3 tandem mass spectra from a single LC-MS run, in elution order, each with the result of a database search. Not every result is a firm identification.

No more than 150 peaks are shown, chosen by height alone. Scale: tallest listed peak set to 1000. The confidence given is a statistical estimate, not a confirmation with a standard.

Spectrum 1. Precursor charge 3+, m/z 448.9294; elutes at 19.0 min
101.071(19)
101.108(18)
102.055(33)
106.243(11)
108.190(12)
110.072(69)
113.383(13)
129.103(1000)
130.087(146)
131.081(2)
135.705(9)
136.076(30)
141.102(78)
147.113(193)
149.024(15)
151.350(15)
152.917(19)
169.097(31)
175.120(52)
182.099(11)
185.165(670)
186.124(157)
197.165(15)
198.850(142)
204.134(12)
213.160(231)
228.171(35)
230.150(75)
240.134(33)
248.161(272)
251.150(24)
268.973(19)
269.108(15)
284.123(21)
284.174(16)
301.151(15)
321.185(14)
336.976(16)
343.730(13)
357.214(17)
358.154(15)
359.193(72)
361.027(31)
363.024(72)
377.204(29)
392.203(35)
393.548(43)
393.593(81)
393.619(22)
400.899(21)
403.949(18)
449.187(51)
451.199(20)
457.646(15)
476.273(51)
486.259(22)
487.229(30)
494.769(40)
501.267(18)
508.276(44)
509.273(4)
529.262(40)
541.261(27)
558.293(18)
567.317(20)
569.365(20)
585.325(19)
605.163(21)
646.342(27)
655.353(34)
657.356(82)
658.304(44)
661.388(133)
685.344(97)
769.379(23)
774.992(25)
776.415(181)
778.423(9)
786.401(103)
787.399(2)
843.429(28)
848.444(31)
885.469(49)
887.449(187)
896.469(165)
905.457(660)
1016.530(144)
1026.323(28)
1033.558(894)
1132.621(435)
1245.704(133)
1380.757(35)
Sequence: VLVKEDK[Carbamidomethyl]VETK
Match confidence: 75%
Alternatives: none
Peak identities: 101.108: immonium K | 102.055: immonium E | 129.103: y1-H2O | 130.087: y1-NH3 | 147.113: y1 | 185.165: a2 | 213.160: b2 | 228.171: VK internal | 230.150: y2-H2O | 248.161: y2 | 301.151: DK[Carbamidomethyl] internal | 357.214: VKE internal | 359.193: y3-H2O | 377.204: y3 | 476.273: y4 | 508.276: y8-H2O²⁺ | 529.262: EDK[Carbamidomethyl]V internal | 558.293: KEDK[Carbamidomethyl] internal | 569.365: b5 | 661.388: y5 | 776.415: y6 | 887.449: y7-H2O | 905.457: y7 | 1016.530: y8-NH3 | 1033.558: y8 | 1132.621: y9 | 1245.704: y10

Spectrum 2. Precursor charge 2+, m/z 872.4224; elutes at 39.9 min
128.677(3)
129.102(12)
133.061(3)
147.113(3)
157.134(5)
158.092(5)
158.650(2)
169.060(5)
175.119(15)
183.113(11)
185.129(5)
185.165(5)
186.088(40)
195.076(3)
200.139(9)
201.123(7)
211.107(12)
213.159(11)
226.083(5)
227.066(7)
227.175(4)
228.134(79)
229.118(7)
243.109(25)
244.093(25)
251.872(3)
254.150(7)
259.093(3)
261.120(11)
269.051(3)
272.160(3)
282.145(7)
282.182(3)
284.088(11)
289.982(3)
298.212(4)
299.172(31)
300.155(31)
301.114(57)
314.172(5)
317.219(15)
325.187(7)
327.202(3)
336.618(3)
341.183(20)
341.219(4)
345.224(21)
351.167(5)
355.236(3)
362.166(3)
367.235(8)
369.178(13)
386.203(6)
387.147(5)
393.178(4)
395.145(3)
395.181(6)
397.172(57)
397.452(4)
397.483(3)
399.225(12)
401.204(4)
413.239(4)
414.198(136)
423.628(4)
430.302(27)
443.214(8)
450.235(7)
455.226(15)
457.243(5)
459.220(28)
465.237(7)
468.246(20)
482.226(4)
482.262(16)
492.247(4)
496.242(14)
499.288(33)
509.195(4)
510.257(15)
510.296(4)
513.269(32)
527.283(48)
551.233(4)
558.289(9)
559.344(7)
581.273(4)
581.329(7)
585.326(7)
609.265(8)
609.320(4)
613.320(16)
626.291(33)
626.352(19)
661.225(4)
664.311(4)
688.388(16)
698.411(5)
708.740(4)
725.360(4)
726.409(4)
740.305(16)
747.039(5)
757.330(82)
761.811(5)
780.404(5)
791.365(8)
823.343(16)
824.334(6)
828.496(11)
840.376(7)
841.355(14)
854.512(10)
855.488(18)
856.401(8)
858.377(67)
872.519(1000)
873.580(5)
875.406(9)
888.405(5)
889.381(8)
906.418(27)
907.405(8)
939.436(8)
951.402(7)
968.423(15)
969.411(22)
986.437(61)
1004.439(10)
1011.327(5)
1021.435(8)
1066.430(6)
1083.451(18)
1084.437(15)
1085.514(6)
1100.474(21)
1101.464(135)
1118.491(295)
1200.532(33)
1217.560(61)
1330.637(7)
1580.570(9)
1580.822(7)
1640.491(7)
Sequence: LNADIVPDKNGNMTQN
Match confidence: 99%
Alternatives: none
Mods: none
Chemical formula: C71H118N22O27S
Bond coverage: 10 of 15
Specificity: one end was not made by the enzyme
Peak identities: 133.061: y1 | 158.092: NA-CO internal | 185.165: IV-CO internal | 186.088: NA internal | 200.139: a2 | 201.123: DI-CO internal | 211.107: b2-NH3 | 213.159: IV internal | 228.134: b2 | 229.118: DI internal | 243.109: y2-H2O | 244.093: y2-NH3 | 261.120: y2 | 282.145: b3-NH3 | 299.172: b3 | 300.155: ADI internal | 301.114: NAD internal | 341.183: PDK internal | 362.166: y3 | 386.203: a4 | 397.172: b4-NH3 | 399.225: ADIV internal | 414.198: b4 | 455.226: PDKN internal | 499.288: a5 | 510.257: b5-NH3 | 527.283: b5 | 551.233: y10-NH3²⁺ | 609.320: b6-NH3 | 626.291: PDKNGN internal | 626.352: b6 | 888.405: y8-H2O | 889.381: y8-NH3 | 906.418: y8 | 1021.435: y9 | 1100.474: y10-H2O | 1101.464: y10-NH3 | 1118.491: y10 | 1200.532: y11-NH3 | 1217.560: y11 | 1330.637: y12

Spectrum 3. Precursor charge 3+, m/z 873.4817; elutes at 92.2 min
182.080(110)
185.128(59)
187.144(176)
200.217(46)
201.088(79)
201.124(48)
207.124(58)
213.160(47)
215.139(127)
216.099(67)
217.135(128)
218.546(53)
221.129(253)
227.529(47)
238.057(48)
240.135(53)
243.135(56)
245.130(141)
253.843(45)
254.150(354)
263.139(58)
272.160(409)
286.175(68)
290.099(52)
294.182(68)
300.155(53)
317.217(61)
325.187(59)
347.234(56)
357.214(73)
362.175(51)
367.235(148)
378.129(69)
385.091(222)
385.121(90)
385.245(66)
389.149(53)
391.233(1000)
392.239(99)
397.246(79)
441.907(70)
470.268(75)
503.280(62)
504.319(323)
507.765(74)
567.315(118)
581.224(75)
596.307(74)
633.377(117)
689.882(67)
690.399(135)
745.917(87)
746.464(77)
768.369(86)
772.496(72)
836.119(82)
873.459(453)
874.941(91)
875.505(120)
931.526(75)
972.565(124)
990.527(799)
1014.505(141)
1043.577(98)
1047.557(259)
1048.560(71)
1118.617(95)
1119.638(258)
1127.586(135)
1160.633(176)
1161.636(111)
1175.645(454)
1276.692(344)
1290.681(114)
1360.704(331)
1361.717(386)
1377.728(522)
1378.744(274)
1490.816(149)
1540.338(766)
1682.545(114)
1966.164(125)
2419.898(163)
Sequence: LDDGDKLVSAILTTGKDEIMLITR via the M+1 peak
Match confidence: 90%
Alternatives: none
Mods: none
Chemical formula: C113H197N29O39S
Bond coverage: 10 of 23
Peak identities: 201.124: a2 | 254.150: SAI-H2O internal | 272.160: SAI internal | 357.214: DKL internal | 385.245: SAIL internal | 507.765: b10²⁺ | 633.377: y5 | 745.917: y13²⁺ | 746.464: y6 | 875.505: y7 | 990.527: y8 | 1014.505: b10 | 1118.617: y9 | 1127.586: b11 | 1175.645: y10 | 1276.692: y11 | 1360.704: y12-NH3 | 1361.717: y12-NH3 iso1 | 1377.728: y12 | 1490.816: y13

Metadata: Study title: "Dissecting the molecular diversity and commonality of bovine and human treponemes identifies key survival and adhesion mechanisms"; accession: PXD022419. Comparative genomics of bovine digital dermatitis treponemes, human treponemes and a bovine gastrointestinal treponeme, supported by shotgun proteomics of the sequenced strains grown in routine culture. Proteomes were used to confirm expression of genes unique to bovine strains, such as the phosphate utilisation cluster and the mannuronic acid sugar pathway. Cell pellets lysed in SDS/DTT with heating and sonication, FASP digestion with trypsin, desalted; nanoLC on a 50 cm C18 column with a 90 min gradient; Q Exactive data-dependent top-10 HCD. Recorded for this sample: organism: Treponema phagedenis; material: cell pellet. Proteins were subjected to digestion with trypsin. Spectrometer: Q Exactive.